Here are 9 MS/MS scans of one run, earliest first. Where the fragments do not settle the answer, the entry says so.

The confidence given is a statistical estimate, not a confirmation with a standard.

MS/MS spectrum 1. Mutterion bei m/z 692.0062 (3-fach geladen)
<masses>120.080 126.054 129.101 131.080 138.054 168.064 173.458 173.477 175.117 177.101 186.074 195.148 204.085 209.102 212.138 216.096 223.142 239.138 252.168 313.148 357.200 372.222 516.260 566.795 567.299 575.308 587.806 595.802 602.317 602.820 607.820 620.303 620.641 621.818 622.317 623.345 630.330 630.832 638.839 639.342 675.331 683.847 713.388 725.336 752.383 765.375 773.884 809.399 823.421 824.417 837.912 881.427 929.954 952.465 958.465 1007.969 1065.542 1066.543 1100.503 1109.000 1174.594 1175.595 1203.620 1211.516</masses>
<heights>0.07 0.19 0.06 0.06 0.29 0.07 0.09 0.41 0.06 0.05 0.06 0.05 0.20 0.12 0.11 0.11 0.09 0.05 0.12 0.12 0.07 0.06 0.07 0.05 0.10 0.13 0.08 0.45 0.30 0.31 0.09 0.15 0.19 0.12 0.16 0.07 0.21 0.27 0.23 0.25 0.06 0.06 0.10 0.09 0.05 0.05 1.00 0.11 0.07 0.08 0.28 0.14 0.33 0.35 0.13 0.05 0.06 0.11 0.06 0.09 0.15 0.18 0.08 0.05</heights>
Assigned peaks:
773.884: y17^2+
837.912: y18^2+
881.427: y19^2+
929.954: y20^2+
620.303: y20^3+
216.096: b2
313.148: b3
129.101: y1-H2O
765.375: y17-NH3^2+
620.641: y20^3+ iso1
Plausible peptides:
* SQPSQASAAAPESSQATAVASK: speculative

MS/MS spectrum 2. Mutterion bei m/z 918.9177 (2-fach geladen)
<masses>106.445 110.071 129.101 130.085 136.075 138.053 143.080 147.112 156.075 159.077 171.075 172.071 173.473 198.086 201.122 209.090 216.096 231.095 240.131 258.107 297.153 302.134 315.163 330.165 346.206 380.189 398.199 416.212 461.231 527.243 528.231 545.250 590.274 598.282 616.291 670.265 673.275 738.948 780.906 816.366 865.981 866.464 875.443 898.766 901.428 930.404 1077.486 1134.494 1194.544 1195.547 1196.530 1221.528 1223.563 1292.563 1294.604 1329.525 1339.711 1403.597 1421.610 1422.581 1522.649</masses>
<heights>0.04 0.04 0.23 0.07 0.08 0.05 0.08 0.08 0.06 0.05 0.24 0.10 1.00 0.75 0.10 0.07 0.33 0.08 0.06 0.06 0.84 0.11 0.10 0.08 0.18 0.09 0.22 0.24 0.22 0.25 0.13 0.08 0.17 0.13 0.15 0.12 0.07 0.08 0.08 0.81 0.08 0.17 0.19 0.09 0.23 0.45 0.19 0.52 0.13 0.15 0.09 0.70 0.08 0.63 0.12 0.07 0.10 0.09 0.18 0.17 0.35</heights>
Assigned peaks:
147.112: y1
1292.563: y12
1421.610: y13
201.122: b2
416.212: b4
545.250: b5
1403.597: b13
129.101: y1-H2O
130.085: y1-NH3
398.199: b4-H2O
527.243: b5-H2O
528.231: b5-NH3
Plausible peptides:
* ISQSEDEESIVGEGETK: tentative

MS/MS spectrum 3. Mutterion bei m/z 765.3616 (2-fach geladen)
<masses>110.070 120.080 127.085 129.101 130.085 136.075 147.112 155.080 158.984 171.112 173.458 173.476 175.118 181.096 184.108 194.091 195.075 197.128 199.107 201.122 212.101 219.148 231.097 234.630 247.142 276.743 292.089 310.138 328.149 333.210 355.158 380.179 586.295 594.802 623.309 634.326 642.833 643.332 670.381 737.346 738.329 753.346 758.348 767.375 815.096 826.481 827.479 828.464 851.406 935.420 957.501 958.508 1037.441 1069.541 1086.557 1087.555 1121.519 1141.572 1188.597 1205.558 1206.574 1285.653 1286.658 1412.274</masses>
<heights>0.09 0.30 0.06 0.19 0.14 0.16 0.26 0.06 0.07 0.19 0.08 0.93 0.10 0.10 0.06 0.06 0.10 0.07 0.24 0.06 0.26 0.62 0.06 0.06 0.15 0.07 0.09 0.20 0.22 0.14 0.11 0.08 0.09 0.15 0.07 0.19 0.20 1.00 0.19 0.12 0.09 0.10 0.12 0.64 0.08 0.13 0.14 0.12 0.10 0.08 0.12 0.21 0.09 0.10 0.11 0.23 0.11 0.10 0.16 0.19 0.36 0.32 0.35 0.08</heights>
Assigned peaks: none
Plausible peptides: unknown

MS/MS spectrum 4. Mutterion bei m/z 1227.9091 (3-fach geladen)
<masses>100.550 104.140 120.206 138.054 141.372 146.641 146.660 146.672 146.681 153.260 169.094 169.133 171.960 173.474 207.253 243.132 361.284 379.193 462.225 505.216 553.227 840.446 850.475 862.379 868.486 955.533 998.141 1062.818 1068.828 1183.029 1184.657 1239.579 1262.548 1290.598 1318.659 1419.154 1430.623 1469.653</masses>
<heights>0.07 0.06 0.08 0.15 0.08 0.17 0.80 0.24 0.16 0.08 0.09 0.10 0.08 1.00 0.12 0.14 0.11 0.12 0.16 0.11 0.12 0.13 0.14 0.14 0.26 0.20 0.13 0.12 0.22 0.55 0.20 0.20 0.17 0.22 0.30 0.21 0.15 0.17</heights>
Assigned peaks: none
Plausible peptides: none found

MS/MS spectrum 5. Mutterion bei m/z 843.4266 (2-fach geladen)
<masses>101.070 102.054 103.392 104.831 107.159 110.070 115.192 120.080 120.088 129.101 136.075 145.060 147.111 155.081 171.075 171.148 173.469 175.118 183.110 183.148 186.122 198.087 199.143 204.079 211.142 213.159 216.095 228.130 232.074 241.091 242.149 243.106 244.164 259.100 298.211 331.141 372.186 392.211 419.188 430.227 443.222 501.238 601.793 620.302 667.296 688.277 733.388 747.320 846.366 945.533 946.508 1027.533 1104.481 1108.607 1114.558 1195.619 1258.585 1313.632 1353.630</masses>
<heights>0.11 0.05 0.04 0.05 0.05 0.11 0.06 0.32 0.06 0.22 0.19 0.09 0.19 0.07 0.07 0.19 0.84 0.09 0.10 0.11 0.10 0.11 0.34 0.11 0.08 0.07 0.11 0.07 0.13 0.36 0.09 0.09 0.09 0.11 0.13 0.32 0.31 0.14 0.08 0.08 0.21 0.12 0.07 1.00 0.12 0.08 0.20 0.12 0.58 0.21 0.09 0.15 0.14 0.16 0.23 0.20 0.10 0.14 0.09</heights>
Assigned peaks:
147.111: y1
392.211: y4
620.302: y6
733.388: y7
945.533: y9
1108.607: y10
1195.619: y11
145.060: b2
129.101: y1-H2O
186.122: y2-H2O
136.075: imm(Y)
Plausible peptides:
* GSSTSASYVIIPMTSGK: firm
Mods: none; Theoretical neutral mass: 1684.8342 Da; Residues whose order the peaks leave open: G1-S2, S3-A6, V9-I10, P12-M13, T14-G16

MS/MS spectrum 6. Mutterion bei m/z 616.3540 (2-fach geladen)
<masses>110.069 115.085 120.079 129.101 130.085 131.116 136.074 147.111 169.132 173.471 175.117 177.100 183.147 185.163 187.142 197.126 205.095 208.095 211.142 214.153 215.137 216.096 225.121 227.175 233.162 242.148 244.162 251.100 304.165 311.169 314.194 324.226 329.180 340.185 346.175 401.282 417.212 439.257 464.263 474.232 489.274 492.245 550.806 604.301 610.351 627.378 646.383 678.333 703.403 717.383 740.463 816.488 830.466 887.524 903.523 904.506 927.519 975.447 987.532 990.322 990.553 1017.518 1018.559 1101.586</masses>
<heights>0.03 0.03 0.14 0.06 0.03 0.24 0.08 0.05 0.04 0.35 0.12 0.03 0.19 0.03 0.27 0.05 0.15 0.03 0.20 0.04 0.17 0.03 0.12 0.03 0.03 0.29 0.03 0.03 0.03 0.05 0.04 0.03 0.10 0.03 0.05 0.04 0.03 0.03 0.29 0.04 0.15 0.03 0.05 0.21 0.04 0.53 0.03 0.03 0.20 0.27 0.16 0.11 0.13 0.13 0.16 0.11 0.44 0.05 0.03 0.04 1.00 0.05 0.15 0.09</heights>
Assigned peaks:
175.117: y1
401.282: y3
627.378: y5
314.194: y5^2+
740.463: y6
903.523: y7
990.553: y8
242.148: b2
329.180: b3
492.245: b4
610.351: y5-NH3
1101.586: y9-NH3
550.806: y9-H2O^2+
225.121: b2-NH3
311.169: b3-H2O
474.232: b4-H2O
214.153: a2
340.185: int(LPE)
136.074: imm(Y)
Plausible peptides:
* LQSYLPEIIR: good
Mods: none; Theoretical neutral mass: 1230.6972 Da; Residues whose order the peaks leave open: L1-Q2, P6-E7
Another precursor seems to contribute: TLMALGSIAVTR [z=2] - b2 215.137, b3 346.175, b4 417.212, y6 646.383, y7 703.403, y8 816.488, y9 887.524, y10 1018.559

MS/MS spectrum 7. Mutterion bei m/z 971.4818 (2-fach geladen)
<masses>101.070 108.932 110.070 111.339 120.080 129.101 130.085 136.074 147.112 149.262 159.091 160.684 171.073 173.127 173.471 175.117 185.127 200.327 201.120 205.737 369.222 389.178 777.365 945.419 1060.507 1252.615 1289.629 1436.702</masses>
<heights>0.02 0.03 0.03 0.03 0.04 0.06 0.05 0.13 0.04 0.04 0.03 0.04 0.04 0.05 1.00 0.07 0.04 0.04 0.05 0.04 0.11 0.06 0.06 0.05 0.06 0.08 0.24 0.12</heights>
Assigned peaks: none
Plausible peptides: unknown

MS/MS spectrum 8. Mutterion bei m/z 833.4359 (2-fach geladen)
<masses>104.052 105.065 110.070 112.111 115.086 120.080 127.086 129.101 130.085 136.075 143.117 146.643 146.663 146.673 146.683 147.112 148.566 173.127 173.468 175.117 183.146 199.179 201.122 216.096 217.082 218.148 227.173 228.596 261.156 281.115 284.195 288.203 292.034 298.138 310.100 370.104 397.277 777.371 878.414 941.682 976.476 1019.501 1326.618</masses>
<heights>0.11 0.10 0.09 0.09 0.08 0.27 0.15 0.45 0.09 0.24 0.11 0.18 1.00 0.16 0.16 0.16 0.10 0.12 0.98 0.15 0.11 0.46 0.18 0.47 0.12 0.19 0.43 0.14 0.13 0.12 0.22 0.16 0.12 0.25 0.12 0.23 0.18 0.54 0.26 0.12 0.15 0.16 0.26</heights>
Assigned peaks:
147.112: y1
218.148: y2
777.371: y7
878.414: y8
227.173: b2
397.277: b4
129.101: y1-H2O
130.085: y1-NH3
201.122: y2-NH3
199.179: a2
284.195: int(ILG)
298.138: int(PAE)
104.052: imm(M)
120.080: imm(F)
Plausible peptides:
* LILGLM(ox)MTPAEFDAK: tentative
* LILGLMM(ox)TPAEFDAK: tentative
The doubt is over which residue is modified.

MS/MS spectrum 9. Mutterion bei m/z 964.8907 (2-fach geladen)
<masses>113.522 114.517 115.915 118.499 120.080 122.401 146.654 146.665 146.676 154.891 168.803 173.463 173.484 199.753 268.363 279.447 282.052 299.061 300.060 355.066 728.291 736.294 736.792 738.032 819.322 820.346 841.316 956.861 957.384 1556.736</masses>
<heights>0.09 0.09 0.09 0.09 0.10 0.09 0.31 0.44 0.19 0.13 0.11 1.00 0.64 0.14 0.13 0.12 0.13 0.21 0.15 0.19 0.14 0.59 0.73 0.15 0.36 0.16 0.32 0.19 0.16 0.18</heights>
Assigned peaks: none
Plausible peptides: not identified

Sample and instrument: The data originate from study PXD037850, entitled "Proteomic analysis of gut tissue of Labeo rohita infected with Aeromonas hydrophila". The sample analysed here came from Labeo rohita. The sample: material: intestine tissue; treatment: vehicle (PBS injection); time: 48 hours post infection. enzyme=trypsin. Precursors were fragmented using HCD; instrument: Orbitrap Fusion.